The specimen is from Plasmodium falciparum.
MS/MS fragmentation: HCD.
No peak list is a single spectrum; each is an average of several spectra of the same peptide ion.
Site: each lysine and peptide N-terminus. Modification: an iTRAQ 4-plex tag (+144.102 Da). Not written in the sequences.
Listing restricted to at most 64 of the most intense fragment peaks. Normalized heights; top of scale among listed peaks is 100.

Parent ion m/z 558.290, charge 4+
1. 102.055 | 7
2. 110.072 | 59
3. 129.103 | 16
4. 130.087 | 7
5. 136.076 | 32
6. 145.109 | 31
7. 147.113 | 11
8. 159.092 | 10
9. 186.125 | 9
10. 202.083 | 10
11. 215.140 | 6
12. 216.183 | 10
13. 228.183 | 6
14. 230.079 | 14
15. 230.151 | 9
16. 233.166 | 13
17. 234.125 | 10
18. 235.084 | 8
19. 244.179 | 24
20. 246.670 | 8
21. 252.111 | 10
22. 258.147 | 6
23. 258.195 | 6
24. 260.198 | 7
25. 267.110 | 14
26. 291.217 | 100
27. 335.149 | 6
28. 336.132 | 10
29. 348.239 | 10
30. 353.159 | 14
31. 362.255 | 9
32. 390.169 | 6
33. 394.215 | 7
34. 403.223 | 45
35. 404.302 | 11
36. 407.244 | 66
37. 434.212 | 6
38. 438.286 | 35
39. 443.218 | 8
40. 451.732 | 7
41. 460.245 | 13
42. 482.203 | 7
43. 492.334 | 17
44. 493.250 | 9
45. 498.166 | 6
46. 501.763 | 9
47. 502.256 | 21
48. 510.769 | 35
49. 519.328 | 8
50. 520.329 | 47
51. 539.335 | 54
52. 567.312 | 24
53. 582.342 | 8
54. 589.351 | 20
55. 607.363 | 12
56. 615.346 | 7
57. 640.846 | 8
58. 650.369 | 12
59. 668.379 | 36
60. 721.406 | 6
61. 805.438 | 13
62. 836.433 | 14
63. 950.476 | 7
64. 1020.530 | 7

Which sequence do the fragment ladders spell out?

The precursor ion (m/z 558.290, charge 4+) has a neutral mass of 2229.131 Da.

Beginning at water plus a proton (19.018), read the y ions from the C-terminus:
y1 291.217: +272.199 = K(+144.10)
y2 438.286: +147.069 = F
y3 539.335: +101.049 = T
y4 668.379: +129.044 = E
y5 805.438: +137.059 = H
y7 1020.530: +215.092 = a gap (could be N + T, or Q + S, in either order)
MH+ exceeds the last y ion by 1209.61, corresponding to a gap of unknown composition

Starting from a proton (1.007), the b series reads from the N-terminus:
b1 244.179: +243.172 = V with the terminal +144.10
b2 407.244: +163.065 = Y
b3 520.329: +113.085 = L/I
b4 607.363: +87.034 = S
b5 721.406: +114.043 = N
b6 836.433: +115.027 = D
b7 950.476: +114.043 = N

Given the precursor mass, the b ion at 950.476 and the y ion at 1020.530 break bonds that are 260.14 apart: a gap (could be F + L/I, or L/I + M(+15.99), in either order)

These steps get as far as VYLSNDN[260.14][215.092]HETFK, leaving the gaps open. Mass does not tell L from I, so L stands for either.

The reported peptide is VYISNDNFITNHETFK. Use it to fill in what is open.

FI weighs 260.152, for the gap of 260.14.
TN weighs 215.091, for the gap of 215.092.
Total: 2229.131 Da calculated, 2229.131 Da from the precursor.

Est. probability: 0.99
Fragment assignments: 102.055 -> imm(E) | 110.072 -> imm(H) | 136.076 -> imm(Y) | 145.109 -> intact tag | 202.083 -> SN internal | 215.140 -> IT internal | 216.183 -> a1 | 230.079 -> ND internal | 244.179 -> b1 | 252.111 -> NH internal | 267.110 -> HE internal | 291.217 -> y1 | 335.149 -> TNH-18 internal | 353.159 -> TNH internal | 394.215 -> y5-18^2 | 403.223 -> y5^2 | 407.244 -> b2 | 438.286 -> y2 | 451.732 -> y6-17^2 | 460.245 -> y6^2 | 482.203 -> TNHE internal | 492.334 -> a3 | 501.763 -> y7-18^2 | 502.256 -> y7-17^2 | 510.769 -> y7^2 | 520.329 -> b3 | 539.335 -> y3 | 567.312 -> y8^2 | 589.351 -> b4-18 | 607.363 -> b4 | 640.846 -> y9^2 | 650.369 -> y4-18 | 668.379 -> y4 | 721.406 -> b5 | 805.438 -> y5 | 836.433 -> b6 | 950.476 -> b7 | 1020.530 -> y7